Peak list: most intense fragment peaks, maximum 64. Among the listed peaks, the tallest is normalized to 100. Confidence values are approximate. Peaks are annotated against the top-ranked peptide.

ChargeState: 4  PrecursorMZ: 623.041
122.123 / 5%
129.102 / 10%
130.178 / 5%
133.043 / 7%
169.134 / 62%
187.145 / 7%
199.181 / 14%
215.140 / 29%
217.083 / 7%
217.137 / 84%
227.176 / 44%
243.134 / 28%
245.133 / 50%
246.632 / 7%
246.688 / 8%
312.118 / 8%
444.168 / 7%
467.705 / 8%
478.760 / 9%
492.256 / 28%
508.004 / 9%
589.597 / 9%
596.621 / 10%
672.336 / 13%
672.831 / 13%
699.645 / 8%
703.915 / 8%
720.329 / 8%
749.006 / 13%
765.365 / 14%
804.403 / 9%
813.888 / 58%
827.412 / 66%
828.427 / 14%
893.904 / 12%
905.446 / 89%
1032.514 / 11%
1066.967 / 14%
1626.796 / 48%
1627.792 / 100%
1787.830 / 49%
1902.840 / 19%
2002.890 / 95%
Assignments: Imm-C(cam) (133.043), internal IE-CO (215.140), internal TD (217.083), a2+ (217.137), internal IE (243.134), b2+ (245.133), y4++ (246.632), internal C[Carbamidomethyl]PW (444.168), y4+ (492.256), y11++ (672.336), y11++ iso1 (672.831), y18+++ (749.006), y12++ (765.365), y13++ (813.888), y7+ (827.412), y14++ (893.904), y13+ (1626.796), y16+ (2002.890)
Putative peptide: LMIETDC[Carbamidomethyl]PWC[Carbamidomethyl]EVKPTHPGYR, probability 0.90
Molecular formula: C109H165N29O32S3 | Theoretical neutral mass: 2488.1338 Da | Cleavages seen: 8 of 19 | Protein match: Deoxyribonuclease TATDN1 (LOC113502851, A0A7E5WI65) | Precursor neutral mass: 2488.135 Da | Residues whose order the peaks leave open: L1-M2, I3-E4, T5-D6, C10-K13, P14-H16, P17-R20

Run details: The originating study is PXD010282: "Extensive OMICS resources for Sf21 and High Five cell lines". The study covers Spodoptera frugiperda and Trichoplusia ni. Recorded for this sample: strain: High Five; material: cells; extract: tryptic peptides, high pH reversed-phase prefractionated; method: MaxQuant Andromeda peak list, HCD FTMS. Proteins were digested with trypsin. Note that fragments of known charge are reported as if singly charged.